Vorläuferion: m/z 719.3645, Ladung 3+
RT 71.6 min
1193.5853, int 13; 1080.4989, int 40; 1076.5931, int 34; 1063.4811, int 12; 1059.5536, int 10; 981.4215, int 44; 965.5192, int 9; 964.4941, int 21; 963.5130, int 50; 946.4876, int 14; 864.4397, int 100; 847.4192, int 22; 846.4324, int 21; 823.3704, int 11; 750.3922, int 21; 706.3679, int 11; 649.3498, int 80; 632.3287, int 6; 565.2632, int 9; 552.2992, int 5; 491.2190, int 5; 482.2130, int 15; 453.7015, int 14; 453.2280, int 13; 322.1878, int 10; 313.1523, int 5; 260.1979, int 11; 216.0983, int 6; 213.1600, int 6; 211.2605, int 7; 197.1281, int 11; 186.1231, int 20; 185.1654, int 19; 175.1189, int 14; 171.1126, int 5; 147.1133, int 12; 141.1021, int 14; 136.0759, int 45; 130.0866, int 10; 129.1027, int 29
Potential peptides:
1. (cam)-KTYDSGNTGVLVNTPVMFR	0.65
2. K(cam)TYDSGNTGVLVNTPVMFR	0.20
3. anything else	0.15
Protein's organism: Clostridioides difficile; Precursor neutral mass: 2155.072 Da
Fragment annotation, assuming the first:
Y immonium	136.0759
y1	175.1189
internal VL-CO	185.1654
b1	186.1231
internal PV	197.1281
internal VL	213.1600
internal NT	216.0983
internal NTP	313.1523
y2	322.1878
y3	453.2280
b8-H2O++	453.7015
b9-H2O++	482.2130
b9++	491.2190
y4	552.2992
b4	565.2632
y5-NH3	632.3287
y5	649.3498
y6	750.3922
b7	823.3704
y7-H2O	846.4324
y7-NH3	847.4192
y7	864.4397
y8-NH3	946.4876
y8	963.5130
b9	981.4215
y9-NH3	1059.5536
b10-NH3	1063.4811
y9	1076.5931
b10	1080.4989
b11	1193.5853

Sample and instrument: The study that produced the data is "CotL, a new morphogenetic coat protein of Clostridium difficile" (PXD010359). The sample was taken from Clostridioides difficile 630. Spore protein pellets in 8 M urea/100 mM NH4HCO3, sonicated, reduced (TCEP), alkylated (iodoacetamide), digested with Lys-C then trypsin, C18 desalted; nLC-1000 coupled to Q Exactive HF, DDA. The protease here was trypsin. Mass spectrometer Q Exactive HF, fragmentation HCD.